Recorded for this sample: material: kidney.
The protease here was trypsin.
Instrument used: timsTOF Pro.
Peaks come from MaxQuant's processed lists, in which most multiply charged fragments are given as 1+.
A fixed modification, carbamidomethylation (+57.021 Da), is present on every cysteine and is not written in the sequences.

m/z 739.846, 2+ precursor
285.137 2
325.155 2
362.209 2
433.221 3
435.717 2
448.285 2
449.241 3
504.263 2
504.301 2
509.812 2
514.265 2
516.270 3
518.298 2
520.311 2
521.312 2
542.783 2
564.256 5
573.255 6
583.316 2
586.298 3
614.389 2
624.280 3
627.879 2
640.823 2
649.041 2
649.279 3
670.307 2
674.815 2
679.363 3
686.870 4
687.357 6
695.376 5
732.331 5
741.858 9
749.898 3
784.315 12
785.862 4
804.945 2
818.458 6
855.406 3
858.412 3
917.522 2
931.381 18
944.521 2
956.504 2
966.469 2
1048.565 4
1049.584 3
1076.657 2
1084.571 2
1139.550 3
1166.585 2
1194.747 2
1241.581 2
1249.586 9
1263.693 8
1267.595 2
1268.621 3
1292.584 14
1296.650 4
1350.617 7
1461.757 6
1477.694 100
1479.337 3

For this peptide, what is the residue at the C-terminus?
Lysine (K)

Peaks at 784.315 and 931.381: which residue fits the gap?
The two peaks differ by 147.066; this matches phenylalanine (F), residue mass 147.068.

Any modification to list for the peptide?
Yes, as follows: hydroxyisobutyrylation on K4.

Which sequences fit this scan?
VSFK[+86.0368]FCPYCGK
ID confidence: good

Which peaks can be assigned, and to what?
[(624.280, "y5"), (784.315, "y6"), (931.381, "y7"), (573.255, "y8²⁺"), (1292.584, "y9"), (695.376, "b5"), (855.406, "b6")]

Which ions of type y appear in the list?
y5, y6, y7, y8 and y9.

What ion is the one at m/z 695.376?
m/z 695.376 is due to b5, that is, the first 5 residues (VSFKF), charge 1+.

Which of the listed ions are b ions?
b5 and b6.

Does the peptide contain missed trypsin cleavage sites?
No.